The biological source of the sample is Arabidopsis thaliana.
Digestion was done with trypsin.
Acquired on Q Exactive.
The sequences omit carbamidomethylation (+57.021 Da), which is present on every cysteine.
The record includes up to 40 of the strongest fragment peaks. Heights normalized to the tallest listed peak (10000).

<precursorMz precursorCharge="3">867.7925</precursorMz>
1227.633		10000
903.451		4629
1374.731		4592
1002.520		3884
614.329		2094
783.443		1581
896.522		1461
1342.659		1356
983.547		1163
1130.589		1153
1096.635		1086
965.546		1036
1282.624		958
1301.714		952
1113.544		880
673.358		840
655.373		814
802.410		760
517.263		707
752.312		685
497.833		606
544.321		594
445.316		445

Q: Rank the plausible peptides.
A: GLLGDKAQISIYDPQVTEEQIQR
Confidence: confident, 99%

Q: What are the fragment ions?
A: 544.321 y4, 673.358 y5, 802.410 y6, 903.451 y7, 1002.520 y8, 1130.589 y9, 1227.633 y10, 614.329 y10(2+), 1342.659 y11, 655.373 b7, 783.443 b8, 896.522 b9, 983.547 b10, 1096.635 b11, 1374.731 b13, 1113.544 y9-NH3, 965.546 b10-H2O